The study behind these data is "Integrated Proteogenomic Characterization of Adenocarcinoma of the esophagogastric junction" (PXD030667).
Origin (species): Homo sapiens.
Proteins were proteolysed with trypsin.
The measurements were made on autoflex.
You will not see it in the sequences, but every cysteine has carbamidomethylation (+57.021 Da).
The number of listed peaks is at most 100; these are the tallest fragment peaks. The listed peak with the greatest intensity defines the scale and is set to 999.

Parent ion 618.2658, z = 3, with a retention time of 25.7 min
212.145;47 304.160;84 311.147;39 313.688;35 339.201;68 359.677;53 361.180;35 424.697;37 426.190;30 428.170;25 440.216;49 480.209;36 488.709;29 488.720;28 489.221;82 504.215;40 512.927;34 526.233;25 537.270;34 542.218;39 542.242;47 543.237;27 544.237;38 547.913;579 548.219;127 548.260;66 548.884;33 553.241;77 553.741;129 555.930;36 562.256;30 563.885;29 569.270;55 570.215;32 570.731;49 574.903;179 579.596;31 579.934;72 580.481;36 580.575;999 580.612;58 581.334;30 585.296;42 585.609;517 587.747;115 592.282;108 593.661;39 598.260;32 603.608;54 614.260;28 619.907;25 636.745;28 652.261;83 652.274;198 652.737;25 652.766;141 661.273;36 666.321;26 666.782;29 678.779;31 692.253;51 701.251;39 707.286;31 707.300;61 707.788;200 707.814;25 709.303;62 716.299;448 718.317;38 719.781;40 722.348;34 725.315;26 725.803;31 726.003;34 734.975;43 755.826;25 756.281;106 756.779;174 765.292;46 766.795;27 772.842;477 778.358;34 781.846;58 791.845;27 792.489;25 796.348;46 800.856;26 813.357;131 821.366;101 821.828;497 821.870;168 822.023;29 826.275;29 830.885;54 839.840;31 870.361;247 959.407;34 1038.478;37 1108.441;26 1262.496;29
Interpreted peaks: y2 (304.16), y5^2 (359.68), y7^2 (488.72), y8^2 (553.24), y9^2 (636.75), y10^2 (701.25), y11^2 (765.29), y12^2 (821.83), y13^2 (870.36), y13^3 (580.58), b5 (581.33), b13^2 (839.84), y7-NH3 (959.41), y7-NH3^2 (480.21), y8-H2O^2 (544.24), y9-H3PO4^2 (587.75), y10-H3PO4^2 (652.27), y10-H2O^2 (692.25), y11-H3PO4^2 (716.30), y11-H2O^2 (756.28), y11-NH3^2 (756.78), y12-H3PO4^2 (772.84), y13-H3PO4^2 (821.37), prec-H3PO4^3 (585.61), PLQ internal (339.20), y13-H3PO4^2 13C (821.87)
Plausible peptides:
* LPLQES(ph)EEEEREER: 98%
Monoisotopic mass: 1851.7888 Da
Precursor error: -7.1 ppm
Bonds covered: 10 of 13
Protein's organism: Homo sapiens
Precursor neutral mass: 1851.776 Da
Order not fixed by the main ion series: E10-E12